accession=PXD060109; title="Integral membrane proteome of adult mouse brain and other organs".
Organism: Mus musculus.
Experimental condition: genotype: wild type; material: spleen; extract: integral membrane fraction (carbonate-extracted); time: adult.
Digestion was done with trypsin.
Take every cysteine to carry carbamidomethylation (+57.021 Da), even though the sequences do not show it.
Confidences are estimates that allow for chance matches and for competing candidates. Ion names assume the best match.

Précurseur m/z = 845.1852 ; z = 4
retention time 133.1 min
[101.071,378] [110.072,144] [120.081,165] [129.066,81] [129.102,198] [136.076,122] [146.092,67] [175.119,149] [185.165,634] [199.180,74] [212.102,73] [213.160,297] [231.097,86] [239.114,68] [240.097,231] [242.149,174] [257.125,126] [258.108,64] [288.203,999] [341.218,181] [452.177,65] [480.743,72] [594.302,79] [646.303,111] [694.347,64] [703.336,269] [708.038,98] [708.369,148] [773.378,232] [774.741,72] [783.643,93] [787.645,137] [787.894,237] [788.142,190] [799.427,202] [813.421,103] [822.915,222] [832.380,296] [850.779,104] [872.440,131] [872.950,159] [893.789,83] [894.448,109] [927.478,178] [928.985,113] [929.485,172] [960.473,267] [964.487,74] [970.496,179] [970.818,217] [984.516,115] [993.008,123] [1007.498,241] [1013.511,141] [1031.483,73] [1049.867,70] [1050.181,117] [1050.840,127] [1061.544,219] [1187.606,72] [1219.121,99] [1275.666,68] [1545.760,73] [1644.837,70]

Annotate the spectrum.
175.119: y1
288.203: y2
646.303: y5
703.336: y6
832.380: y7
960.473: y8
480.743: y8^2
1187.606: y10
594.302: y10^2
1545.760: y14
773.378: y14^2
1644.837: y15
822.915: y15^2
872.440: y16^2
928.985: y17^2
993.008: y18^2
1061.544: y19^2
708.038: y19^3
774.741: y21^3
1219.121: y22^2
1275.666: y23^2
850.779: y23^3
893.789: y24^3
927.478: y25^3
970.496: y26^3
213.160: b2
341.218: b3
984.516: y18-NH3^2
185.165: a2
129.066: internal GA
231.097: internal ET
240.097: internal QE-H2O
242.149: internal LQ
257.125: internal QQ
258.108: internal QE
101.071: imm. Q
110.072: imm. H
708.369: y19^3+i
929.485: y17^2+i

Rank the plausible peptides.
VLQQETEIDSIHQLVVGATENIKEGNEDIR, probability 99%

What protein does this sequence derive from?
Syntaxin-18 (Stx18, Q8VDS8), residues 273 to 302.

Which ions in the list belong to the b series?
b2 and b3.

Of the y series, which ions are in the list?
y1, y2, y5, y6, y7, y8, y10, y14, y15, y16, y17, y18, y19, y21, y22, y23, y24, y25 and y26.